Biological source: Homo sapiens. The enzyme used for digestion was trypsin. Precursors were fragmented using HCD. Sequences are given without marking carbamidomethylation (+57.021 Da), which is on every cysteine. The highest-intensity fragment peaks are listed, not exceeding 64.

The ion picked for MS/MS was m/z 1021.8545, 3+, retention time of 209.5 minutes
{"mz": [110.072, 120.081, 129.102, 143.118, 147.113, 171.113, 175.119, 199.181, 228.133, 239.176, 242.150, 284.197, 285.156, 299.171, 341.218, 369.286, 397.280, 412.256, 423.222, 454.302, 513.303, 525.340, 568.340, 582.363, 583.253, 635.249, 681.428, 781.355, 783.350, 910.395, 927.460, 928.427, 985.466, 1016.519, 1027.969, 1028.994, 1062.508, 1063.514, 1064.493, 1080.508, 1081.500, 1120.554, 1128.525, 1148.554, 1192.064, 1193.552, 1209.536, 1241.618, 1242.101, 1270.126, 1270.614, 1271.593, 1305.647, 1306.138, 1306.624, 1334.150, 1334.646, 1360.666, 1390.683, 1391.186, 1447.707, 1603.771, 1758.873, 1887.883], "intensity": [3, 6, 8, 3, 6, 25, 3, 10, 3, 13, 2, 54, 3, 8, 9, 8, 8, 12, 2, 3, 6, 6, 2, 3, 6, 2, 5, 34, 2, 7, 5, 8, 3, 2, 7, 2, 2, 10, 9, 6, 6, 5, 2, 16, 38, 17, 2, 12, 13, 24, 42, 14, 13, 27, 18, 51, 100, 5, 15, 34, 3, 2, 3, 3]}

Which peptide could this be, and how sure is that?
VAIIGAGVSGLASIRSCLEEGLEPTCFEK (confidence 0.99)

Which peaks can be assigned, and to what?
immonium F at 120.08, y1-H2O at 129.10, a2 at 143.12, y1 at 147.11, b2 at 171.11, AGV internal at 228.13, IGA internal at 242.15, b3 at 284.20, GAGV internal at 285.16, IGAG internal at 299.17, a4 at 369.29, b4 at 397.28, y3 at 423.22, b5 at 454.30, b6 at 525.34, b7 at 582.36, y4 at 583.25, PTCFE internal at 635.25, b8 at 681.43, y6 at 781.36, y7 at 910.40, y26(3+) at 927.46, y17(2+) at 1027.97, y9-H2O at 1062.51, y18(2+) at 1063.51, y9 at 1080.51, y20(2+) at 1148.55, y21(2+) at 1192.06, y10 at 1209.54, y22(2+) at 1241.62, y23(2+) at 1270.13, y24(2+) at 1305.65, y24(2+) isotope at 1306.14, y25(2+) at 1334.15, y25(2+) isotope at 1334.65, y26(2+) at 1390.68, y26(2+) isotope at 1391.19